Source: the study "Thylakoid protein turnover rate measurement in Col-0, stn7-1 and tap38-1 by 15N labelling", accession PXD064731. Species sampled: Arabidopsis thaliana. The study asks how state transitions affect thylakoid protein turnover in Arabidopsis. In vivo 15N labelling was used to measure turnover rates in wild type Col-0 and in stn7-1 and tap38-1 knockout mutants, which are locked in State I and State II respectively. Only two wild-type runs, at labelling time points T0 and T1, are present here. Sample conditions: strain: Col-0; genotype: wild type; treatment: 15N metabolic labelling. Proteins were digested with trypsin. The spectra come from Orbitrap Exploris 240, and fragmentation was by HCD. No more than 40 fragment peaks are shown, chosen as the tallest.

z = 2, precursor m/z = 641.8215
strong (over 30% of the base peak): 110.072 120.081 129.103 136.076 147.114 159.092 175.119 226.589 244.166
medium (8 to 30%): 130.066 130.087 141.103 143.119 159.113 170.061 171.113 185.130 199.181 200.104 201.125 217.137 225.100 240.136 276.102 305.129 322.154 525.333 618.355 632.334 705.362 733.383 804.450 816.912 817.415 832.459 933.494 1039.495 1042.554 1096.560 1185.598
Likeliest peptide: WYESVASQ(deam)LAK
Confidence: high, 90%
Close rivals: nothing close
Bonds covered: 5 of 10; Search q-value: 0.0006; Residues the ladder does not order: S4-V5, A6-A10
Matched peaks:
147.114	y1
618.355	y6
804.450	y8
933.494	y9
1096.560	y10
129.103	y1-H2O
130.087	y1-NH3
201.125	y2-NH3
322.154	a2
136.076	imm. Y
159.092	imm. W